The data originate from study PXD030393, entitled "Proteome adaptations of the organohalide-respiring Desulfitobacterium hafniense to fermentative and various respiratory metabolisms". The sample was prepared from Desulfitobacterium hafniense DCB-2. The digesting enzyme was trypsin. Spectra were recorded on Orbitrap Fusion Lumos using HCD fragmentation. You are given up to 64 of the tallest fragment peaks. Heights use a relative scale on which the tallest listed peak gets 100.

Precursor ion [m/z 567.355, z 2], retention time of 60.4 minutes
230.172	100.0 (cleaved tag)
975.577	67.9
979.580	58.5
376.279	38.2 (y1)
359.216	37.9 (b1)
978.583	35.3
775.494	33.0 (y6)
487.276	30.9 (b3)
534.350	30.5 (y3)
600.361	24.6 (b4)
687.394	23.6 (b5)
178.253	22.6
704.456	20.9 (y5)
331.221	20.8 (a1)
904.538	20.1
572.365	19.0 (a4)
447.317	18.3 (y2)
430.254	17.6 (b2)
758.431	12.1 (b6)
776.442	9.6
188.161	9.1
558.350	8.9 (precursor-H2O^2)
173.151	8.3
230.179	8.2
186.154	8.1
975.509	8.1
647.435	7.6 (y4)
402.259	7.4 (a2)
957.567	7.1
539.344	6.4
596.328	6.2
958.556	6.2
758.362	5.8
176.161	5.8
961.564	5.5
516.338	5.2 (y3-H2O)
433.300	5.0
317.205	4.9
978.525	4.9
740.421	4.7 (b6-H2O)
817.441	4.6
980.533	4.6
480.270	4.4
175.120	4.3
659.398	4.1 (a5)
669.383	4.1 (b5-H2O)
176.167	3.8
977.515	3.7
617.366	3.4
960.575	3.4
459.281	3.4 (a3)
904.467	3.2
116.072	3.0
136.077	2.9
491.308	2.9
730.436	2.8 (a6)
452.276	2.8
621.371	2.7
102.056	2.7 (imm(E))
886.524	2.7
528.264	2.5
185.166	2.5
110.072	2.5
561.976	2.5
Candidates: {"[+229.1629]-EAGLSAK[+229.1629]": "99%"}
Mods: a TMT 6/10/11-plex tag on the N-terminus and a TMT 6/10/11-plex tag on K7 | Elemental formula: C44[13C]8H90N10[15N]2O15 | Calculated monoisotopic mass: 1132.6858 Da | Bonds covered: 6 of 6 | Protein's organism: Desulfitobacterium hafniense | Measured neutral mass: 1132.695 Da | Order taken from the database: none